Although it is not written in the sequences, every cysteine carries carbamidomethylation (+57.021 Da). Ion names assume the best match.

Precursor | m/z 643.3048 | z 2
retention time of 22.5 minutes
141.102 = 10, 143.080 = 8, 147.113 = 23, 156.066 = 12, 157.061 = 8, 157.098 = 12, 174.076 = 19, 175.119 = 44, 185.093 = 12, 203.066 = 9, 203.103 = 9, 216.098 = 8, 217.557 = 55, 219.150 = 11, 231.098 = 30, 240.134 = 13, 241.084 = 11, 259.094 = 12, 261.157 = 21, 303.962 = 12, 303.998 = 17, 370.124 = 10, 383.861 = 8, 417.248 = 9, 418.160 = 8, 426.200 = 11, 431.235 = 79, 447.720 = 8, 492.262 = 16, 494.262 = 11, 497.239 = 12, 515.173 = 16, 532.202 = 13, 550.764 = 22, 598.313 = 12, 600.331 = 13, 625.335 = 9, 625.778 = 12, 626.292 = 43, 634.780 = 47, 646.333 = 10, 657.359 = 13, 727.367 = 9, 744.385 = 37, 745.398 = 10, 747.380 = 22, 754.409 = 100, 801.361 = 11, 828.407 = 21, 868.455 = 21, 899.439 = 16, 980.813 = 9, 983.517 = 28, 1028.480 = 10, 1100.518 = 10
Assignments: 147.113 (y(1) +K), 261.157 (y(2) +N), 600.331 (y(5) +PEI), 657.359 (y(6) +G), 754.409 (y(7) +P), 868.455 (y(8) +N), 203.066 (b(2) +SD), 418.160 (b(4) +TN), 532.202 (b(5) +N), 515.173 (b(5)-NH3), 494.262 (PGPEI internal)
Best hit: SDTNNPGPEINK [confident]
PTMs: none | Molecular formula: C52H84N16O22 | Precursor mass error: +0.3 ppm | Protein: Probable helicase with zinc finger domain (HELZ, F1MKC7) | Species: Bos taurus | Measured neutral mass: 1284.595 Da | Stretches of unproven order: S1-D2, T3-N4, P8-I10

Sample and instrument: Organism: Bos taurus. Conditions of this sample: material: testes parenchyma. Proteolytic enzyme: trypsin. Acquisition details: instrument Q Exactive, fragmentation HCD.